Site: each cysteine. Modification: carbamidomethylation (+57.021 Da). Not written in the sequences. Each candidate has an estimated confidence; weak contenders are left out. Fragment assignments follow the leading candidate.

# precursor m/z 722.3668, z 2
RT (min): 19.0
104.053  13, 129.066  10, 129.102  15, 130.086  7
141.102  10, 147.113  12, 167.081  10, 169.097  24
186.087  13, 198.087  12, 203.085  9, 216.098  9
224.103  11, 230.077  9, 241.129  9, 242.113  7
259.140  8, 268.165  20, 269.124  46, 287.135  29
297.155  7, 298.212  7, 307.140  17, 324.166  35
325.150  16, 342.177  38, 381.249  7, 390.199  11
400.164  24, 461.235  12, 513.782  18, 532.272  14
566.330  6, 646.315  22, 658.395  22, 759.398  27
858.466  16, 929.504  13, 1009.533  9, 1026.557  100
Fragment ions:
- 1026.557: y10
- 269.124: b4-H2O
- 287.135: b4
- 759.398: y7
- 400.164: b5-H2O
- 169.097: internal PA
- 646.315: y6
- 268.165: internal PAV
- 513.782: y10²⁺
- 858.466: y8
- 129.102: y1-H2O
- 532.272: y5
- 104.053: immonium M
- 929.504: y9
- 186.087: b3
- 461.235: y4
- 147.113: y1
- 198.087: internal GGT-H2O
- 390.199: y3
- 141.102: internal PA-CO
- 129.066: b2
- 1009.533: y10-NH3
- 216.098: internal GGT
- 259.140: a4
- 381.249: internal PAVL
- 130.086: y1-NH3
- 566.330: internal PAVLNA
Top candidate: AGGTMPAVLNAANEK
Estimated probability: 0.99
PTMs: none
Chemical formula: C60H102N18O21S
Theoretical neutral mass: 1442.7188 Da
Error: +0.2 ppm
Bonds covered: 12 of 14
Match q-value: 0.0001
Observed mass: 1442.719 Da

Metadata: Experimental condition: organism: SEM1b microbial consortium (Ruminiclostridium thermocellum, Coprothermobacter proteolyticus, Methanothermobacter thermautotrophicus and others); material: cells from culture; medium: spruce cellulose medium; time: 13 h. The digestion used trypsin. Instrument used: Q Exactive. Fragmentation used: HCD.